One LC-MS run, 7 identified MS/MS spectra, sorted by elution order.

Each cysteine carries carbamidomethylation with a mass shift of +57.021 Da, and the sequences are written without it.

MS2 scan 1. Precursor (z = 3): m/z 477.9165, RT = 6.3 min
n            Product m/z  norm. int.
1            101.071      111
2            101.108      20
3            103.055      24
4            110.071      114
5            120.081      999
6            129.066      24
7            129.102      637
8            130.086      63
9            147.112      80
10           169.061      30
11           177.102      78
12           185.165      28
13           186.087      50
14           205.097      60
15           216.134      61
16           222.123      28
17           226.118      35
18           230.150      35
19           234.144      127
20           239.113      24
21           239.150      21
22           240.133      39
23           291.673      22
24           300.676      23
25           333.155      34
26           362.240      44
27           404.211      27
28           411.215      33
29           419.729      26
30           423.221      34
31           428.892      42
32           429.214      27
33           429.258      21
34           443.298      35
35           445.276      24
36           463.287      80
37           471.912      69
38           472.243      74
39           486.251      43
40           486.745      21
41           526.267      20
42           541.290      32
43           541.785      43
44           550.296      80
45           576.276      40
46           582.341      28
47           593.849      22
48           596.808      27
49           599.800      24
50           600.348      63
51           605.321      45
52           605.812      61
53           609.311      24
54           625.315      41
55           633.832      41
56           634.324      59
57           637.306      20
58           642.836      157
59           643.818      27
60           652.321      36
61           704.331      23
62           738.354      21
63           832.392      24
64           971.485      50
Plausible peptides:
- FGQKDQQHTKSK (prob. 0.99)
Mass error: +0.7 ppm; Residues whose order the peaks leave open: none
What each peak is:
101.07  Q immonium
101.11  K immonium
110.07  H immonium
120.08  F immonium
129.10  y1-H2O
130.09  y1-NH3
147.11  y1
177.10  a2
186.09  int. GQ
205.10  b2
216.13  y2-H2O
222.12  b4-H2O++
230.15  int. TK
234.14  y2
239.11  int. HT
291.67  y5-H2O++
300.68  y5++
333.16  b3
362.24  y3
419.73  y7-H2O++
428.89  y11+++
445.28  y4-H2O
463.29  y4
471.91  precursor-H2O+++
472.24  precursor-NH3+++
486.25  y8++
541.29  y9-H2O++
541.79  y9-NH3++
550.30  y9++
576.28  b5
582.34  y5-H2O
599.80  b10++
600.35  y5
605.32  y10-H2O++
605.81  y10-NH3++
633.83  y11-H2O++
642.84  y11++
704.33  b6
832.39  b7
971.49  y8

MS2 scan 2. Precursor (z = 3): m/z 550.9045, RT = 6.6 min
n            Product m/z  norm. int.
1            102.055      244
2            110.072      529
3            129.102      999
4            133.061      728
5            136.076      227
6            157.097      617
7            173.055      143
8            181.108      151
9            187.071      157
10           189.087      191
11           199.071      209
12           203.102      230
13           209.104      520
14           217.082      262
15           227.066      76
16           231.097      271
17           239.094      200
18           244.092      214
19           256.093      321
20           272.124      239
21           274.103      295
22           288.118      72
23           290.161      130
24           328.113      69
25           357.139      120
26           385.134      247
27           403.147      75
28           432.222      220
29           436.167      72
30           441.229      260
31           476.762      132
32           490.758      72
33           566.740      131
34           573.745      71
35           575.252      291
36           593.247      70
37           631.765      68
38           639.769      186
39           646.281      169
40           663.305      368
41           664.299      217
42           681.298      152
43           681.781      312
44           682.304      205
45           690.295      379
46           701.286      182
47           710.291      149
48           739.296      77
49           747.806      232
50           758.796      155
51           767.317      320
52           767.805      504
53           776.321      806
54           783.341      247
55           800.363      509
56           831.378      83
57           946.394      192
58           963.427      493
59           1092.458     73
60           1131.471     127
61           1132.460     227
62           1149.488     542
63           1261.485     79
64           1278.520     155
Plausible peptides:
- VGDTEGEYHRASSEN (prob. 0.99)
Mass error: -0.1 ppm; Residues whose order the peaks leave open: R10-A11, S12-E14
What each peak is:
102.06  E immonium
110.07  H immonium
129.10  a2
133.06  y1
136.08  Y immonium
157.10  b2
173.06  int. GD
187.07  int. EG
189.09  int. DT-CO
199.07  int. DT-H2O
203.10  int. TE-CO
217.08  int. DT
231.10  int. TE
244.09  y2-H2O
256.09  int. GDT-H2O
272.12  b3
274.10  int. GDT
288.12  int. TEG
403.15  int. GDTE
436.17  y4
566.74  y10-NH3++
575.25  y10++
639.77  y11++
646.28  y6-NH3
663.31  y6
681.78  y12-NH3++
690.30  y12++
739.30  y13-NH3++
747.81  y13++
767.32  y14-H2O++
767.81  y14-NH3++
776.32  y14++
783.34  y7-NH3
800.36  y7
946.39  y8-NH3
963.43  y8
1092.46  y9
1131.47  y10-H2O
1132.46  y10-NH3
1149.49  y10
1278.52  y11

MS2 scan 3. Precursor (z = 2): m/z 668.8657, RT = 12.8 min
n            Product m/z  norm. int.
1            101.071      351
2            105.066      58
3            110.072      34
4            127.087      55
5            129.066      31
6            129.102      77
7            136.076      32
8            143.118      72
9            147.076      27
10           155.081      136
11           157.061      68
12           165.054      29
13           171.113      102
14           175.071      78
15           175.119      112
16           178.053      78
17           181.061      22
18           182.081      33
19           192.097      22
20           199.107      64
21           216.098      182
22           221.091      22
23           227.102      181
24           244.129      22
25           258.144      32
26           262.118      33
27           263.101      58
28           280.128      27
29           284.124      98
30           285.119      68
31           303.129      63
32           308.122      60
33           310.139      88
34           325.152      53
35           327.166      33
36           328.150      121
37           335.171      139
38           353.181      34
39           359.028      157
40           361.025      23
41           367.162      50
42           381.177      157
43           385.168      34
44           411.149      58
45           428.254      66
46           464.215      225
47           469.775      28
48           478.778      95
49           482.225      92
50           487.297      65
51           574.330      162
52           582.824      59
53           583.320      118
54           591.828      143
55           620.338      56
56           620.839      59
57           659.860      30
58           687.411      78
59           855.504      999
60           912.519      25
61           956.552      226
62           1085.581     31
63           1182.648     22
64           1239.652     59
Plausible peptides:
- PGPETPAISPSKR (prob. 0.99)
Mass error: +1.6 ppm; Residues whose order the peaks leave open: P6-A7, P10-K12
What each peak is:
127.09  a2
155.08  b2
171.11  int. TP-CO
175.12  y1
199.11  int. TP
227.10  int. PE
284.12  int. GPE
310.14  int. PET-H2O
328.15  int. PET
353.18  a4
381.18  b4
385.17  int. GPET
428.25  y8++
464.22  b5-H2O
469.78  y9-H2O++
478.78  y9++
482.23  b5
487.30  y4
574.33  y5
582.82  y11-H2O++
583.32  y11-NH3++
591.83  y11++
620.34  y12++
620.84  y12++ M+1
659.86  precursor-H2O++
687.41  y6
855.50  y8
956.55  y9
1085.58  y10
1182.65  y11
1239.65  y12

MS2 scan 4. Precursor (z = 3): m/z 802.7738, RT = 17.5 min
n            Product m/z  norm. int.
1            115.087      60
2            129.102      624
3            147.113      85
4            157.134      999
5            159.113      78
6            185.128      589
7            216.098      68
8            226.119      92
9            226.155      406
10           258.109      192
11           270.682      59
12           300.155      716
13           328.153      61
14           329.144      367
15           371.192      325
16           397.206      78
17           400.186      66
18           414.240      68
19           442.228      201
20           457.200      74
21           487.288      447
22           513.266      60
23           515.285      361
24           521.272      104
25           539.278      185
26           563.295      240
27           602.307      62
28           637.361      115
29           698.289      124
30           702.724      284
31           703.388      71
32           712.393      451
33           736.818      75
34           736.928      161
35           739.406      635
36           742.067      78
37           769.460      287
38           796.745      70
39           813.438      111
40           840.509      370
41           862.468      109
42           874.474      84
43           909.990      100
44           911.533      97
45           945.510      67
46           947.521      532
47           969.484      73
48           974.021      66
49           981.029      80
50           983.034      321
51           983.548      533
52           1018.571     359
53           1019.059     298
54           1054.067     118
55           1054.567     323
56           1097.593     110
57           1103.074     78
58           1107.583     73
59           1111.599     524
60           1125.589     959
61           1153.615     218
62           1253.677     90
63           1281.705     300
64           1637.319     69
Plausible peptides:
- ALDAAAGITRNVKPSQTPQPKDK (prob. 0.99)
Mass error: -1.3 ppm; Residues whose order the peaks leave open: A1-L2, G7-I8, T9-N11, P14-Q16, P18-Q19, P20-D22
What each peak is:
129.10  y1-H2O
147.11  y1
157.13  a2
185.13  b2
216.10  int. SQ
226.12  int. PQ
226.16  int. KP
258.11  int. DAA
300.16  b3
329.14  int. DAAA
371.19  b4
442.23  b5
487.29  y4
513.27  b6
563.30  y10++
712.39  y6
813.44  y7
862.47  y15++
947.52  y17++
983.03  y18++
1018.57  y19++
1054.07  y20++
1054.57  b11
1103.07  y21-NH3++
1107.58  y10-H2O
1111.60  y21++
1125.59  y10
1153.62  b12
1253.68  y11
1281.71  b13

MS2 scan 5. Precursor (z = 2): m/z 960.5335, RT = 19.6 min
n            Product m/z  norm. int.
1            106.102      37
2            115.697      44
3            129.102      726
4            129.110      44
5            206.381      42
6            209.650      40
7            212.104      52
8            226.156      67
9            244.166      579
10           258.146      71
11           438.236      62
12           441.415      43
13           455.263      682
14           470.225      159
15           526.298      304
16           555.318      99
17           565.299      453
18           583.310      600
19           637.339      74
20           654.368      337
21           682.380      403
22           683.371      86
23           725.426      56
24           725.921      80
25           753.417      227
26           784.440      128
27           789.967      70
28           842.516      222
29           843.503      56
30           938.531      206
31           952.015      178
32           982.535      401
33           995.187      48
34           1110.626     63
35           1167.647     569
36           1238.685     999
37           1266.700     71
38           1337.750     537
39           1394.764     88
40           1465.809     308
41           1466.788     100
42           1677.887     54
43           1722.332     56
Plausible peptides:
- (-17.03)-QTEKLVAGKSQIQAPNPK (prob. 0.99)
Mass error: +2.5 ppm; Residues whose order the peaks leave open: Q1-E3, S10-I12, P15-N16, P17-K18
What each peak is:
129.10  y1-H2O
212.10  int. PN
226.16  y2-H2O
244.17  y2
258.15  int. EK
438.24  y4-NH3
455.26  y4
470.23  b4
526.30  y5
555.32  a5
565.30  b5-H2O
583.31  b5
682.38  b6
725.92  y14++
753.42  b7
789.97  y15++
938.53  b9
952.02  precursor-NH3++
982.54  y9
1110.63  y10
1167.65  y11
1238.69  y12
1266.70  b12
1337.75  y13
1394.76  b13
1465.81  b14

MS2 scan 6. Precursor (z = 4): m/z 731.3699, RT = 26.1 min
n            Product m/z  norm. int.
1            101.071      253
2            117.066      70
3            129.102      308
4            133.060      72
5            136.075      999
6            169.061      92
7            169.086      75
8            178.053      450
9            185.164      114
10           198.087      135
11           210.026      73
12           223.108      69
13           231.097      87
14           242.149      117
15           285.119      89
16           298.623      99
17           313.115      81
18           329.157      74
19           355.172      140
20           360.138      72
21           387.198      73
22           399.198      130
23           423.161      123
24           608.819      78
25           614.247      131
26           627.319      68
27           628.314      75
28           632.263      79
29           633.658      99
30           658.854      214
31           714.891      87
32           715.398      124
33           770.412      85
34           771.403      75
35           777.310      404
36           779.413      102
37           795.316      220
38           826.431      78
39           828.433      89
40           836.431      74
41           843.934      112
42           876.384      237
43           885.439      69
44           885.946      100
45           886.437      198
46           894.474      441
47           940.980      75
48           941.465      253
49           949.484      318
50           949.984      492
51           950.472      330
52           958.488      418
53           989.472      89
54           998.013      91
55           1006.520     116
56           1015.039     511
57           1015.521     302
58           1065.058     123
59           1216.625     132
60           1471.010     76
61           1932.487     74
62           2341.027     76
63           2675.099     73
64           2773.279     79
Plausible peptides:
- QGGSQSSYVLQTEELVANKQQRETKN (prob. 0.90)
Mass error: +0.9 ppm; Residues whose order the peaks leave open: Q1-S7, L15-V16, A17-K25
What each peak is:
101.07  a1
133.06  y1
136.08  Y immonium
169.06  b2-NH3
231.10  int. TE
242.15  int. LQ
313.12  b4-NH3
360.14  int. TEE
387.20  int. RET
608.82  y10++
614.25  b7-H2O
632.26  b7
714.89  y12++
715.40  y12++ M+1
770.41  y13-H2O++
777.31  b8-H2O
779.41  y13++
795.32  b8
843.93  y14++
876.38  b9-H2O
885.44  y7-H2O
885.95  y15-NH3++
886.44  y7-NH3
894.47  y15++
949.48  y16-H2O++
949.98  y16-NH3++
958.49  y16++
989.47  b10-H2O
1006.52  y17-NH3++
1015.04  y17++
1216.63  y10

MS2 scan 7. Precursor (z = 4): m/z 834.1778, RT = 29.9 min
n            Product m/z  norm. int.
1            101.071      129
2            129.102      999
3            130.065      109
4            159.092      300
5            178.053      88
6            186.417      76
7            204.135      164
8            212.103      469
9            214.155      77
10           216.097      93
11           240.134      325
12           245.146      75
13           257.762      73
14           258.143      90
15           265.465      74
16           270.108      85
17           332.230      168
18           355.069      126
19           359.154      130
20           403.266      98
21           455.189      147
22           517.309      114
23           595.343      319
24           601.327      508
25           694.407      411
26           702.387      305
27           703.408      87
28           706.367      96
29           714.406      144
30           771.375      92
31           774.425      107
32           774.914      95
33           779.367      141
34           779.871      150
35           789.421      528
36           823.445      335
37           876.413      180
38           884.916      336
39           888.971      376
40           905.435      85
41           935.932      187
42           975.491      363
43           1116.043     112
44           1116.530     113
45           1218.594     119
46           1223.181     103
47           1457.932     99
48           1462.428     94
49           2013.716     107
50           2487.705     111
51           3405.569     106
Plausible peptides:
- (-17.03)-QIEKLVEGKSQIQTPNPNQDQWSGQNAKGK (prob. 0.90)
Mass error: +2.1 ppm; Residues whose order the peaks leave open: Q1-L5, G8-T14, P15-N16, P17-Q19, D20-Q21, G24-Q25, G29-K30
What each peak is:
101.07  Q immonium
129.10  y1-H2O
159.09  W immonium
204.14  y2
212.10  int. PN
216.10  int. SQ
240.13  int. EK-H2O
258.14  int. EK
332.23  y3
403.27  y4
455.19  int. PNQD
517.31  y5
595.34  b5
694.41  b6
702.39  y7
774.43  b14-H2O++
774.91  b14-NH3++
779.37  y14++
779.87  y14++ M+1
789.42  y8
823.45  b7
876.41  y16-NH3++
884.92  y16++
888.97  b16++
975.49  y9
1218.59  y11

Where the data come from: Sampled organism(s): Homo sapiens. Sample conditions: material: ejaculated spermatozoa. The technique used to fragment the peptides was HCD.